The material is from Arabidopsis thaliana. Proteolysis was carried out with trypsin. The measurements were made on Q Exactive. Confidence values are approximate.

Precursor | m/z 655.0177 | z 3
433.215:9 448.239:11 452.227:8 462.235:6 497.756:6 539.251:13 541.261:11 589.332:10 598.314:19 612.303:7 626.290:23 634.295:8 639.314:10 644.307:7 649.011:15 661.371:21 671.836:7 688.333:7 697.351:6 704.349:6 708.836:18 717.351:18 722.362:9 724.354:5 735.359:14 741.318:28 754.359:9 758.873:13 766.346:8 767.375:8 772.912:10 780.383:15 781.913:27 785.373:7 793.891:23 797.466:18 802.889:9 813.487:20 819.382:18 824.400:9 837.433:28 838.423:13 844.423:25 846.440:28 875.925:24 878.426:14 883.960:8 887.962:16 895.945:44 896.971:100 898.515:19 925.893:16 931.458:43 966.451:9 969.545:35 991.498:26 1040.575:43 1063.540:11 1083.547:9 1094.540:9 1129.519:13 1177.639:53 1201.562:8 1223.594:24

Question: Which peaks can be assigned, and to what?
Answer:
- y(7), 797.47
- y(8) +T, 898.52
- y(9) +A, 969.55
- y(10) +A, 1040.58
- y(11) +H, 1177.64
- y(11)^2, 589.33
- y(14)^2 +EQK, 781.91
- y(15)^2 +E, 846.44
- y(16)^2 +T, 896.97
- y(16)^3, 598.31
- b(8)^2, 462.24
- b(9)^2 +A, 497.76
- b(12) +ATG, 1223.59
- b(12)^2, 612.30
- b(15)^2 +FFS, 802.89
- y(14)-H2O^2, 772.91
- y(15)-H2O^2, 837.43
- y(16)-H2O^2, 887.96
- b(15)-H2O^2, 793.89
- precursor-H2O^3, 649.01

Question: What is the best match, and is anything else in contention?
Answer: GLTEEQKHAATGFFSVIK [confident, 99%]